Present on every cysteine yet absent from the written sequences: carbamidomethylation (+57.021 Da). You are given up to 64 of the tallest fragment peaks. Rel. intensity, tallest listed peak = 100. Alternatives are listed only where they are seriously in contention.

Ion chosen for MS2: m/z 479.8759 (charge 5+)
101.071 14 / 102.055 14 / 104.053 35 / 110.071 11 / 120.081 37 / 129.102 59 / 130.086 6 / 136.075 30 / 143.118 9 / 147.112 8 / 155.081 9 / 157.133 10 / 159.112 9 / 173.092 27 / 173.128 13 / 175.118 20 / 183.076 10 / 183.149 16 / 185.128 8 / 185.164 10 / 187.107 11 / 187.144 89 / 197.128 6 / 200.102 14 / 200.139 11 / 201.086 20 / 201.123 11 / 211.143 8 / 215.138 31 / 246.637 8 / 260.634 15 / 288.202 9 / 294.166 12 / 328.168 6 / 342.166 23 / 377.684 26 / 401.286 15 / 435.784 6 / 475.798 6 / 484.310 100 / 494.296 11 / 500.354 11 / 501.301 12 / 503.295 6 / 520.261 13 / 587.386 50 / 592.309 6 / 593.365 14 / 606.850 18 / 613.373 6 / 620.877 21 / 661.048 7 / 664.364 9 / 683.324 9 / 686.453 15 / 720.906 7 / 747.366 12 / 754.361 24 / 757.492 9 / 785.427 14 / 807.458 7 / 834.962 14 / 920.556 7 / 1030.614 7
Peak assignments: 175.118 -> y1; 288.202 -> y2; 435.784 -> y7^2; 484.310 -> y8^2; 606.850 -> y10^2; 664.364 -> y11^2; 720.906 -> y12^2; 785.427 -> y13^2; 834.962 -> y14^2; 661.048 -> y17^3; 215.138 -> b2; 475.798 -> y8-17^2; 197.128 -> b2-18; 187.144 -> a2; 101.071 -> imm Q; 102.055 -> imm E; 104.053 -> imm M
Suggested sequence: TLAEIAKVELDNMPLRGKQLR
Match confidence: secure
Monoisotopic mass: 2394.3417 Da
Precursor error: +0.6 ppm
Bonds covered: 11 of 20
Protein match: Non-POU domain-containing octamer-binding protein (NONO, Q15233)
Protein's organism: Homo sapiens

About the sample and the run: The biological source of the sample is Homo sapiens. The peptides come from proteins digested with trypsin. Fragmentation was done with HCD.